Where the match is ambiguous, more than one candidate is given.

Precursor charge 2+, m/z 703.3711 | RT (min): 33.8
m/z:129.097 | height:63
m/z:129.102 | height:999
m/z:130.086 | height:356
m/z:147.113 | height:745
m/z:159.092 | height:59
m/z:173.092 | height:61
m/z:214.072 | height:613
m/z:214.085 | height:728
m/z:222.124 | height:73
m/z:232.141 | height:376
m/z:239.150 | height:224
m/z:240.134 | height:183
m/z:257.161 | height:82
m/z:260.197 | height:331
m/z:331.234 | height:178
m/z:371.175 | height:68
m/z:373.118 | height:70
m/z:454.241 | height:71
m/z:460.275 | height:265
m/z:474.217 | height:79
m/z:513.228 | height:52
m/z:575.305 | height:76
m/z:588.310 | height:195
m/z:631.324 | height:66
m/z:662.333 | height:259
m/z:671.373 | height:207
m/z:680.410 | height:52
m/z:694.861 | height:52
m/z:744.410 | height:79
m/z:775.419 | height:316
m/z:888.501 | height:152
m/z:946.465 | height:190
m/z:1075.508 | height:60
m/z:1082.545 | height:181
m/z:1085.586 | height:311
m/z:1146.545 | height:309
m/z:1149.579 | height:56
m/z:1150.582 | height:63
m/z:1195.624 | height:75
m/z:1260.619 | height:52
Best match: KQNM[Oxidation]ILSDEAIK
Certainty: 99%
Molecular formula: C59H104N16O21S
Calculated monoisotopic mass: 1404.7283 Da
Mass error: -0.4 ppm
Measured neutral mass: 1404.728 Da
Residues whose order the peaks leave open: K1-Q2, N3-M4
Peaks accounted for: 129.102 = y1-H2O; 130.086 = y1-NH3; 147.113 = y1; 239.150 = b2-H2O; 240.134 = b2-NH3; 257.161 = b2; 260.197 = y2; 331.234 = y3; 454.241 = b4-CH4SO; 460.275 = y4; 575.305 = y5; 631.324 = b5; 662.333 = y6; 671.373 = precursor-CH4SO²⁺; 680.410 = b6-CH4SO; 694.861 = precursor-NH3²⁺; 744.410 = b6; 775.419 = y7; 888.501 = y8; 946.465 = b8; 1075.508 = b9; 1082.545 = b10-CH4SO; 1085.586 = y10-CH4SO; 1146.545 = b10; 1149.579 = y10; 1150.582 = y10 13C; 1195.624 = b11-CH4SO; 1260.619 = y11-NH3

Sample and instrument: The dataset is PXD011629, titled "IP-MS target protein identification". Recorded for this sample: material: SDS-PAGE gel band of immunoprecipitate; treatment: immunoprecipitation with monoclonal antibody; extract: antibody pull-down, in-gel digest. The digest was prepared with trypsin. Note that fragmentation was by HCD.